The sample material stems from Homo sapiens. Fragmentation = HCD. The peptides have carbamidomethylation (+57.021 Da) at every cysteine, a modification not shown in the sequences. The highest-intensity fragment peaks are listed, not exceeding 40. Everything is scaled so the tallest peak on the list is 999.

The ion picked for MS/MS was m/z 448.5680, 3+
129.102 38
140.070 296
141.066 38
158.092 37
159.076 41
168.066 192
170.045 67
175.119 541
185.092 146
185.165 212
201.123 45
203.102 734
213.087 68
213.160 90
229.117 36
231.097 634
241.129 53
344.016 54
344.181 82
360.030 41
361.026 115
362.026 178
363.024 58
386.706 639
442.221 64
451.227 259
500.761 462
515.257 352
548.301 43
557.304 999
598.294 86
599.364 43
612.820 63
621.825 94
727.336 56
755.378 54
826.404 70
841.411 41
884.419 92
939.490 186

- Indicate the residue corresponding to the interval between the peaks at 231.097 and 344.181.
  A difference of 113.084 is observed; it matches leucine or isoleucine (L/I), residue mass 113.084.

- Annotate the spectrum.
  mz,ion
158.092,y1-NH3
175.119,y1
185.165,int(LV-CO)
201.123,int(VE-CO)
203.102,a2
213.087,b2-H2O
213.160,int(LV)
229.117,int(VE)
231.097,b2
344.181,b3
386.706,y7 2+
442.221,y8-H2O 2+
451.227,y8 2+
500.761,y9 2+
515.257,y5
548.301,y10-H2O 2+
557.304,y10 2+
612.820,y11-H2O 2+
621.825,y11 2+
755.378,y7-NH3
884.419,y8-NH3

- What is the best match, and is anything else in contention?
  #1 TELVETRPAGDR (secure)

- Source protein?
  HLA class I histocompatibility antigen, B alpha chain (HLA-B, P01889), residues 252 to 263.

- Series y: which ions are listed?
  y1, y5, y7, y8, y9, y10 and y11.